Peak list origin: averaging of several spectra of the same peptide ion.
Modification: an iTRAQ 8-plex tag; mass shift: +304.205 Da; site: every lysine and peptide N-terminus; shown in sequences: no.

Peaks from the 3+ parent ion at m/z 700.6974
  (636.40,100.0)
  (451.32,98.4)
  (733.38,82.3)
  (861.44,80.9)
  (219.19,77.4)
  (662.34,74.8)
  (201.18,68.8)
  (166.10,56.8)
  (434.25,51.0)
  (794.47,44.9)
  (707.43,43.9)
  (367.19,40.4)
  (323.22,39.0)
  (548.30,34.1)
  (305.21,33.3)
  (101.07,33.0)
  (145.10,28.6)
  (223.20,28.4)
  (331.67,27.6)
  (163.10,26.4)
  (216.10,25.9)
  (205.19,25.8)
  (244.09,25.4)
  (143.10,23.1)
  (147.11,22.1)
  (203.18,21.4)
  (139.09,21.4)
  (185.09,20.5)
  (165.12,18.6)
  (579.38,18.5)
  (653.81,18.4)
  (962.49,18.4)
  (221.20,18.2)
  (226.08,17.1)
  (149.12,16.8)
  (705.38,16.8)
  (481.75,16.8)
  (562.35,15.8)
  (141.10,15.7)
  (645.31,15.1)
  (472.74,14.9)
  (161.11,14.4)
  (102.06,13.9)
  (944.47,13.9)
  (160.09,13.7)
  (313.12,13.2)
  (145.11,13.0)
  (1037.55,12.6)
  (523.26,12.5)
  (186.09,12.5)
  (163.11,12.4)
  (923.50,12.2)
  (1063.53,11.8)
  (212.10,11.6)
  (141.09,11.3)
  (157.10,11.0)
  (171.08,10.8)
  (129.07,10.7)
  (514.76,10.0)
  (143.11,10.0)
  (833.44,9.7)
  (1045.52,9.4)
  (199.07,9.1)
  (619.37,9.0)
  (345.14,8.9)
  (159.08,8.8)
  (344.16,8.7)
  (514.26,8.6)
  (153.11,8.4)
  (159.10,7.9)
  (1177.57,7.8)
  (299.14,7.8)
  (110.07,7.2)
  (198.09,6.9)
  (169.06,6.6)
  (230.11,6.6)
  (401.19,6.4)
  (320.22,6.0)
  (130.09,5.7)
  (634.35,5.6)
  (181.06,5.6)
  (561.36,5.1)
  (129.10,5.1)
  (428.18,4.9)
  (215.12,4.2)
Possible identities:
* ENNAQTTNESAGQK	almost certain
Chemical formula: C71[13C]14H142N26[15N]2O33
Theoretical neutral mass: 2099.0704 Da
Order not fixed by the main ion series: none
Annotation: y1 at 451.32, y2 at 579.38, y3 at 636.40, y4 at 707.43, y5 at 794.47, y6 at 923.50, y7 at 1037.55, b1 at 434.25, b2 at 548.30, b3 at 662.34, b4 at 733.38, b5 at 861.44, b6 at 962.49, b7 at 1063.53, b8 at 1177.57, y2-H2O at 561.36, y2-NH3 at 562.35, y3-NH3 at 619.37, b6-H2O at 944.47, b7-H2O at 1045.52, a3 at 634.35, a4 at 705.38, a5 at 833.44, int. AG at 129.07, int. SA at 159.08, int. NA at 186.09, int. TN-H2O at 198.09, int. QT-H2O at 212.10, int. TN at 216.10, int. NE-H2O at 226.08, int. QT at 230.11, int. NE at 244.09, int. TNE at 345.14, int. NNAQ at 428.18, Q immonium at 101.07, E immonium at 102.06, cleaved tag at 305.21

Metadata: Derived from Escherichia coli. Ions fragmented via HCD.